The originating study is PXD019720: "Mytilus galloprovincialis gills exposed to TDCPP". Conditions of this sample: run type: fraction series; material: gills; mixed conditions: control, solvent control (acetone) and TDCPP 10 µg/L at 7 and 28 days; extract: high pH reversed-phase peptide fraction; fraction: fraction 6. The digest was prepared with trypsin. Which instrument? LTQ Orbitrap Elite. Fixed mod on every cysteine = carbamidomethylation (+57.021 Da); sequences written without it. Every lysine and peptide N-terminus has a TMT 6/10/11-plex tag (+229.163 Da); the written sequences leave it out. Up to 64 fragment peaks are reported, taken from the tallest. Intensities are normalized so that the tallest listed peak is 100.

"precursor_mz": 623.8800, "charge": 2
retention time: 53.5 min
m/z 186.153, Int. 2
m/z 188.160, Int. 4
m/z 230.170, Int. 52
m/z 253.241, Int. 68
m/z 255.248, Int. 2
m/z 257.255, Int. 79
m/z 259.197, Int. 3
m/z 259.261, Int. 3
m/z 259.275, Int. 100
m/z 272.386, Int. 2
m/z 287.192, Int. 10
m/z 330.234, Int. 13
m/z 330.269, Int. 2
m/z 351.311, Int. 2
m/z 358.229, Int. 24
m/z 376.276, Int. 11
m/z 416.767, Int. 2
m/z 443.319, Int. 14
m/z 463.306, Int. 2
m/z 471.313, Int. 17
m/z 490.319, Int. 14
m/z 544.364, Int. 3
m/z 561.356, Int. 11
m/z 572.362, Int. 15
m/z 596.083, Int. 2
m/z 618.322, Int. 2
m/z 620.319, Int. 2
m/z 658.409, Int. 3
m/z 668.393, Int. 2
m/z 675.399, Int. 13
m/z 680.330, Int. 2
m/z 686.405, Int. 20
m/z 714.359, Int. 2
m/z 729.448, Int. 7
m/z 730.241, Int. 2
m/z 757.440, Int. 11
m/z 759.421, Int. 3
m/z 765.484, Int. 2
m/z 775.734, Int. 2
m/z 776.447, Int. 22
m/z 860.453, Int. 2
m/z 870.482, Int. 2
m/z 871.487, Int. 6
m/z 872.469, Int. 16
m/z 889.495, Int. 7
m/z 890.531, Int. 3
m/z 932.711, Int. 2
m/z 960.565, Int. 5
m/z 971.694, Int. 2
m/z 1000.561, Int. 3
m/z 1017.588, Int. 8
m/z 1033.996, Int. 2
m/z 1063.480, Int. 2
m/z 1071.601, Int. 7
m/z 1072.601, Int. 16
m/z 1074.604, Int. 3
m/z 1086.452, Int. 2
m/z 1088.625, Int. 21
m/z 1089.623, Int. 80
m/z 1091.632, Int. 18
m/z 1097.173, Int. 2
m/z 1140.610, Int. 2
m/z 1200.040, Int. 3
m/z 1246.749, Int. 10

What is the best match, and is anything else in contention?
1) GAITNANK: 0.99

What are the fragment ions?
376.276: y1
490.319: y2
561.356: y3
675.399: y4
776.447: y5
960.565: y7
287.192: b1
358.229: b2
471.313: b3
572.362: b4
686.405: b5
757.440: b6
871.487: b7
759.421: y5-17
668.393: b5-18
259.197: a1
330.234: a2
443.319: a3
544.364: a4
658.409: a5
729.448: a6
1246.749: parent
230.170: tag ion

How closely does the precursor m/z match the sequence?
Theoretical m/z 623.8796; mass error +0.6 ppm.

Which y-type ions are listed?
y1, y2, y3, y4, y5 and y7.